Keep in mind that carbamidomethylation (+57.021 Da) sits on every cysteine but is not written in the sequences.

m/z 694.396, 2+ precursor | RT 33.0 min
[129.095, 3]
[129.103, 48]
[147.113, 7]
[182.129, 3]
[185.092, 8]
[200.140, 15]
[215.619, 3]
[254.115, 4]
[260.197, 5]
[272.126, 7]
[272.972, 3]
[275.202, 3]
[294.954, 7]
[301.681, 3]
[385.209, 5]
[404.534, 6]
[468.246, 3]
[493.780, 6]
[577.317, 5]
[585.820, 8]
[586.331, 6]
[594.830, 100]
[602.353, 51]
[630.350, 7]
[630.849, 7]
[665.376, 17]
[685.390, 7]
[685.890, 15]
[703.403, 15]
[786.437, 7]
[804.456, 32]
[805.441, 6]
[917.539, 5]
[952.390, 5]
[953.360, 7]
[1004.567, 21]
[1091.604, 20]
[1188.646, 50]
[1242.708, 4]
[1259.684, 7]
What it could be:
1) KAPSSLTTPGSTLK, 0.99
PTMs: none
Molecular formula: C60H106N16O21
Cleavages seen: 10 of 13
Source protein: Synaptonemal complex protein 1 (SYCP1, Q15431)
Residues: 931-944
Protein's organism: Homo sapiens
Observed mass: 1386.777 Da
Residues whose order the peaks leave open: P9-T12
Interpreted peaks:
| m/z | ion |
|---|---|
| 594.83 | y12++ |
| 602.35 | y6 |
| 1188.65 | y12 |
| 129.10 | y1-H2O |
| 804.46 | y8 |
| 1004.57 | y10 |
| 1091.60 | y11 |
| 703.40 | y7 |
| 200.14 | b2 |
| 685.89 | p-NH3++ |
| 585.82 | y12-H2O++ |
| 185.09 | PS internal |
| 147.11 | y1 |
| 630.85 | y13++ 13C |
| 786.44 | b8 |
| 1259.68 | y13 |
| 272.13 | PSS internal |
| 630.35 | y13++ |
| 685.39 | b7 |
| 493.78 | y10-H2O++ |
| 385.21 | b8-NH3++ |
| 917.54 | y9 |
| 260.20 | y2 |
| 254.12 | PSS-H2O internal |
| 182.13 | b2-H2O |

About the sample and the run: Biological source: Homo sapiens. Proteolysis was carried out with trypsin. Method used for fragmentation: HCD.